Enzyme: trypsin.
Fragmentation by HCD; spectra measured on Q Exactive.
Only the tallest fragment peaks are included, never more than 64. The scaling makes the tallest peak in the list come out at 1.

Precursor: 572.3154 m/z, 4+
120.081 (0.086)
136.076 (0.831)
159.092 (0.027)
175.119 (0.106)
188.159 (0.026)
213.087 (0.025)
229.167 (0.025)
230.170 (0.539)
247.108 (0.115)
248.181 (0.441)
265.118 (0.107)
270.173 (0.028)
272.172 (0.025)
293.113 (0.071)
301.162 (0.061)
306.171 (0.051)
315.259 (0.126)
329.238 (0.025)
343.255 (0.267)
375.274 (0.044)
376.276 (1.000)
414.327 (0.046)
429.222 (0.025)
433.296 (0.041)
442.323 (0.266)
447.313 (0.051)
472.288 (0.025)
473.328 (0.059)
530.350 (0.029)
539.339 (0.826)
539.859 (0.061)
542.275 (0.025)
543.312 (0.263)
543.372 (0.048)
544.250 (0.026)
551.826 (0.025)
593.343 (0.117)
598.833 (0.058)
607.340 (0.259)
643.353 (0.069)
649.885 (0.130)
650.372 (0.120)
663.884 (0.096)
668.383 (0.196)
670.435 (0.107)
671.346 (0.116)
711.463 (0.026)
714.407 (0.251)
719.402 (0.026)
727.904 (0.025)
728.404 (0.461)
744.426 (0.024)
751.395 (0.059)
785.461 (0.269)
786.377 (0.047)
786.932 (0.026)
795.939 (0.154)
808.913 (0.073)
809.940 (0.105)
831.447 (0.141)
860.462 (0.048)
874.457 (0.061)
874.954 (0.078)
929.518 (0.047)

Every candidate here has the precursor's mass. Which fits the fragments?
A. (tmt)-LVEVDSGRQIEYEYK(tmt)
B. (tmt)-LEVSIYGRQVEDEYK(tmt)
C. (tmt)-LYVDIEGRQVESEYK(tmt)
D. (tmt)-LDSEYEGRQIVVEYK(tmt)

(tmt)-LVEVDSGRQIEYEYK(tmt) (A). How many b and y ions match? 18 for A, 8 for B, 7 for C and 7 for D.

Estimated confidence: 0.99
Peak labels:
136.076: immonium Y
230.170: cleaved tag
265.118: internal-EY-CO
270.173: y2(2+)
293.113: internal-EY
301.162: internal-SGR
315.259: a1
343.255: b1
376.276: y1
414.327: a2
429.222: internal-SGRQ
442.323: b2
539.339: y2
543.312: b8(2+)
543.372: a3
598.833: b9-NH3(2+)
607.340: b9(2+)
650.372: y3-H2O
663.884: b10(2+)
668.383: y3
670.435: b4
719.402: b11-H2O(2+)
728.404: b11(2+)
751.395: y10(2+)
785.461: b5
808.913: y11(2+)
809.940: b12(2+)
831.447: y4
874.457: b13(2+)
874.954: b13(2+) M+1
929.518: b7